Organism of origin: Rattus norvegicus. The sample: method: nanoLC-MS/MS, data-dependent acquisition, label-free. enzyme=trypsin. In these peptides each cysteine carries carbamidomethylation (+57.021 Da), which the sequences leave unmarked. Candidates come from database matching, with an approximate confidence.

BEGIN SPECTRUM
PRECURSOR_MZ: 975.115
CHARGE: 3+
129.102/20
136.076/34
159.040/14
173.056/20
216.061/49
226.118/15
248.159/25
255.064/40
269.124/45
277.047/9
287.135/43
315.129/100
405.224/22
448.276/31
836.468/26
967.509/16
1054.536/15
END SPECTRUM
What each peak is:
* 248.159 = y2
* 448.276 = y4
* 836.468 = y8
* 967.509 = y9
* 1054.536 = y10
* 159.040 = b1
* 216.061 = b2
* 315.129 = b3
* 129.102 = y1-18
* 287.135 = a3
* 136.076 = immonium Y
Putative peptide: (carb)-DGVLDSVTDQDSKDSTYSMSSTLSLTK
Confidence: 0.40
Other contenders: -
Observed mass: 2922.323 Da